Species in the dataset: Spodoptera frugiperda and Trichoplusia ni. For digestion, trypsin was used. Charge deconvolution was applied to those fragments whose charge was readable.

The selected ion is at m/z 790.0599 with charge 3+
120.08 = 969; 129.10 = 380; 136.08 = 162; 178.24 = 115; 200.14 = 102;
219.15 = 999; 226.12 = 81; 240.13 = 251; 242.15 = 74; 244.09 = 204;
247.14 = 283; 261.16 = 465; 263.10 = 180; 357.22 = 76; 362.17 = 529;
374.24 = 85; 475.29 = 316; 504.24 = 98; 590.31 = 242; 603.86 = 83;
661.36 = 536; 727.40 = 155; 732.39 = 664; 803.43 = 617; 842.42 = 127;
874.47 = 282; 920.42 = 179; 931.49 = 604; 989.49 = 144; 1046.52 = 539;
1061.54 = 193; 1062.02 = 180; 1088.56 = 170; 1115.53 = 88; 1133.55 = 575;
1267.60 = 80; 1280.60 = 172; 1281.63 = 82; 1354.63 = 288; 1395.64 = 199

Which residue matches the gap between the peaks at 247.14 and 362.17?
The distance between the peaks is 115.03, which fits the residue mass of aspartate (D), 115.03.

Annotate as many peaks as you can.
261.16 = y2, 374.24 = y3, 475.29 = y4, 590.31 = y5, 661.36 = y6, 732.39 = y7, 803.43 = y8, 874.47 = y9, 931.49 = y10, 1046.52 = y11, 1133.55 = y12, 1395.64 = y14, 247.14 = b2, 362.17 = b3, 1088.56 = b10, 129.10 = y1-H2O, 357.22 = y3-NH3, 1115.53 = y12-H2O, 219.15 = a2, 242.15 = int. AGI, 244.09 = int. DAG, 263.10 = int. FD, 120.08 = immonium F

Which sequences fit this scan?
VFDAGIEKLDFSN[Deamidated]GAAAADTINK [99%]

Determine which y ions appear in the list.
y2, y3, y4, y5, y6, y7, y8, y9, y10, y11, y12 and y14.

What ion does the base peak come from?
The m/z 219.15 peak is a2, meaning the first 2 residues (VF), charge 1+, minus CO.

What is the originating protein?
Antichymotrypsin-2-like isoform X1 (LOC113492637, A0A7E5VCJ0, Trichoplusia ni), residues 151 to 173.